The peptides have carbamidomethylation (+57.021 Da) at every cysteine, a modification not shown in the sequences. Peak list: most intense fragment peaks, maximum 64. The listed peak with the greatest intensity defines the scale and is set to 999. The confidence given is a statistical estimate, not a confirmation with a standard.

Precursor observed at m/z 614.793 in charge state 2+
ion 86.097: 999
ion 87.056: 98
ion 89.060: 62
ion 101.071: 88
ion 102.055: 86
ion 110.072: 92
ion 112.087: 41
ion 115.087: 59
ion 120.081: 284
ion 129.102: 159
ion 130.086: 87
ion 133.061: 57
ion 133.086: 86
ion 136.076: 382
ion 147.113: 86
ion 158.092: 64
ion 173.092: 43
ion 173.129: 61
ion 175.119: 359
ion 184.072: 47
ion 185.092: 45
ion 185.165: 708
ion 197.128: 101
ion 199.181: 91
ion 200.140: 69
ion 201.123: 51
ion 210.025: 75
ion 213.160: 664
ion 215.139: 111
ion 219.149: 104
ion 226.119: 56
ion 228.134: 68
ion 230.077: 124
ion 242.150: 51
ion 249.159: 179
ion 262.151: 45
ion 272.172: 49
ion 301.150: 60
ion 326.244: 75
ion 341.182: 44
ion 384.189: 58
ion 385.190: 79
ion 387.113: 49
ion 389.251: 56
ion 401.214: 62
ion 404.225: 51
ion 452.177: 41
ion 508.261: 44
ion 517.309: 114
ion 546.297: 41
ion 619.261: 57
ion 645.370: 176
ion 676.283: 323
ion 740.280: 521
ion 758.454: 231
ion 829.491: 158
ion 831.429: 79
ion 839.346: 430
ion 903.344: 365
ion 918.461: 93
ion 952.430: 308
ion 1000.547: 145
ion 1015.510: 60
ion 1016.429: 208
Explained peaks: 86.097 (imm L/I), 112.087 (imm R-17), 136.076 (imm Y), 158.092 (y1-17), 175.119 (y1), 185.165 (a2), 213.160 (b2), 326.244 (b3), 452.177 (y8^2+), 619.261 (y6-64), 676.283 (y7-64), 740.280 (y7), 839.346 (y8-64), 903.344 (y8), 952.430 (y9-64), 1016.429 (y9)
Candidates, best first:
#1 LVIYGGM[Oxidation]SGCR (0.90)
Elemental formula: C51H85N15O16S2
Explained intensity: 57%
Bond coverage: 4 of 10

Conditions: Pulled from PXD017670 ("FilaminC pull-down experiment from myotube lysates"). Organisms in this study: Homo sapiens and Mus musculus. Sample conditions: strain: C2 myotubes; material: myotube lysate pull-down eluate (gel band). Enzymatic digestion was performed using trypsin. Instrument used: Q Exactive. Where isotope peaks gave a fragment's charge, it was converted to its singly charged m/z.